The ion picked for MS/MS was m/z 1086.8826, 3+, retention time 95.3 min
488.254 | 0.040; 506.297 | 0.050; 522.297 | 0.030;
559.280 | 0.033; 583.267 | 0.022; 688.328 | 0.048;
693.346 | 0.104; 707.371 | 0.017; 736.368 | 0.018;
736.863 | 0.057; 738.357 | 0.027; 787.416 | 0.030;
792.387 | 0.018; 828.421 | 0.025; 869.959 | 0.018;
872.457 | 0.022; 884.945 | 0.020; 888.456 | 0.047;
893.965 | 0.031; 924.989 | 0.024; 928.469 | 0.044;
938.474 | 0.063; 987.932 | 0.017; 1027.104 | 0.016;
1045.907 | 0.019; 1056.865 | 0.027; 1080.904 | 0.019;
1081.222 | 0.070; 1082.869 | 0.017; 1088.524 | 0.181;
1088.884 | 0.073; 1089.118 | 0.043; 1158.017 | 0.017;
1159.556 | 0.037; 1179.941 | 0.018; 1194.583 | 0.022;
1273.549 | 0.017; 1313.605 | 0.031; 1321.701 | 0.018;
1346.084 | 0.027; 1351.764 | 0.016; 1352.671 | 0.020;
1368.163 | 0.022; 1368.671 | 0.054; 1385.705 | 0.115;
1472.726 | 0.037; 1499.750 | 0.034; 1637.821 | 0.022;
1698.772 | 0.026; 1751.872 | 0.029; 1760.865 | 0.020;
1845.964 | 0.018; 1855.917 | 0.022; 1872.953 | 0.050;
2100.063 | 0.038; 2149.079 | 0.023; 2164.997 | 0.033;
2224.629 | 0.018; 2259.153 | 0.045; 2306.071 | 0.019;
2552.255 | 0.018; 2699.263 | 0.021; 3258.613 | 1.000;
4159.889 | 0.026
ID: KYTLPP[Oxidation]GVDPTQVSSSLSPEGTLTVEAPM[Oxidation]PK, long shot, 25%
Precursor neutral mass: 3257.626 Da
Assignments:
488.254  y4
559.280  y5
688.328  y6
787.416  y7
888.456  y8
1385.705  y13
693.346  y13^2+
1472.726  y14
736.863  y14^2+
506.297  b4
1499.750  b14
893.965  b17^2+
2100.063  b20
1321.701  y13-CH4SO
1368.671  y13-NH3
1368.163  y27-H2O^2+
828.421  b16-H2O^2+
884.945  b17-H2O^2+
1855.917  b18-H2O
928.469  b18-H2O^2+
1080.904  parent-H2O^3+
1081.222  parent-NH3^3+

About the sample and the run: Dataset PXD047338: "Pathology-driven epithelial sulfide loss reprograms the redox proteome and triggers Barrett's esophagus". The biological material was derived from Homo sapiens. Sample details: material: esophageal biopsy. The peptides result from digestion with trypsin. The instrument was timsTOF Pro 2.